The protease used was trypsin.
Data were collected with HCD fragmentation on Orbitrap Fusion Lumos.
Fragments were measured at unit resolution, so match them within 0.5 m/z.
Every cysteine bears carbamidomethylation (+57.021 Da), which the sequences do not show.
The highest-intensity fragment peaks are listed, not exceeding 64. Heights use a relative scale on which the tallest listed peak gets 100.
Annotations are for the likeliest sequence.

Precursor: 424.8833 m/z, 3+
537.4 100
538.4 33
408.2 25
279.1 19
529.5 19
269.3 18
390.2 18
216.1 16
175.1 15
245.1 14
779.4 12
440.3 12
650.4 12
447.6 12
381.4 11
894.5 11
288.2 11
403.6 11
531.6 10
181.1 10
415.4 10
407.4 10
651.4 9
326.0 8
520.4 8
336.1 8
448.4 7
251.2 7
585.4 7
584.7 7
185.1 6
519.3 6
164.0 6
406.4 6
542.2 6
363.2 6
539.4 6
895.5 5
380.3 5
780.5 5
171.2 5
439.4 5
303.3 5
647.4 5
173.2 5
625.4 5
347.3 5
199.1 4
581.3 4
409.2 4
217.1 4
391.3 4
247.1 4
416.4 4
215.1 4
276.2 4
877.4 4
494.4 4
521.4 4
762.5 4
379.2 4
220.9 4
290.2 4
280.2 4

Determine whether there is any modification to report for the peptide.
None to report.

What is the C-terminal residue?
R, that is, arginine.

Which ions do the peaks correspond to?
175.1 y1 | 199.1 b2-NH3 | 216.1 b2 | 269.3 y4 2+ | 303.3 y2 | 326.0 y5 2+ | 379.2 b3 | 381.4 y6-H2O 2+ | 390.2 y6 2+ | 408.2 b7-H2O 2+ | 440.3 y3 | 447.6 y7 2+ | 529.5 y8 2+ | 537.4 y4 | 538.4 y4 isotope | 650.4 y5 | 762.5 y6-NH3 | 779.4 y6 | 780.5 y6 isotope | 894.5 y7 | 895.5 y7 isotope

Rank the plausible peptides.
SQYDEIPHKR
Probability correct: 99%
Next best: nothing close

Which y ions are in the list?
y1, y2, y3, y4, y5, y6, y7 and y8.

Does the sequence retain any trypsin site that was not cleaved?
No cut occurred after K9, so the count is 1.

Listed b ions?
b2 and b3.

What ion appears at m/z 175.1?
m/z 175.1, ion y1, the last residue (R), charge 1+.